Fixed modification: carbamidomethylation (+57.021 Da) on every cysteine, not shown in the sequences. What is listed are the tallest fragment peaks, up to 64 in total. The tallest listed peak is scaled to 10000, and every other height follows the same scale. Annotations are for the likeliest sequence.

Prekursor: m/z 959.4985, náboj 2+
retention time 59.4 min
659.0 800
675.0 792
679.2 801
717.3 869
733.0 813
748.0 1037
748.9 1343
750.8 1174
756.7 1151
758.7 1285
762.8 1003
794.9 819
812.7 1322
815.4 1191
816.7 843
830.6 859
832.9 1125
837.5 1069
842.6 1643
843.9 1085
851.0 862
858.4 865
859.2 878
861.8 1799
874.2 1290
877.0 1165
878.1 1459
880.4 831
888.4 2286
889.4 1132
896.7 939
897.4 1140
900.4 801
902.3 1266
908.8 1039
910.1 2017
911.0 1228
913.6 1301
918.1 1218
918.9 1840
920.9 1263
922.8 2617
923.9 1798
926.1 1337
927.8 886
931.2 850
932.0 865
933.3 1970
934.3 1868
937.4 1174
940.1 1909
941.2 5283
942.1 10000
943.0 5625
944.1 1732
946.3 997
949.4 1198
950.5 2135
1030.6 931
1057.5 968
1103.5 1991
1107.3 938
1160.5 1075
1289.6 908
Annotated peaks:
- 888.4: y8
- 1103.5: y11
- 1160.5: y12
- 1289.6: y13
- 815.4: b8
- 1030.6: b11
- 950.5: precursor-18(2+)
- 889.4: y8 13C
Peptide call: VIGVFLEGGSADENQAIAK
Est. probability: 90%
Modifications: none; Formula: C84H136N22O29; Calculated monoisotopic mass: 1916.9844 Da; Precursor error: -1.0 ppm; Cleavages seen: 4 of 18

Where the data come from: For digestion, trypsin was used. The spectra were recorded with CID fragmentation. Fragments were measured at unit resolution, so match them within 0.5 m/z.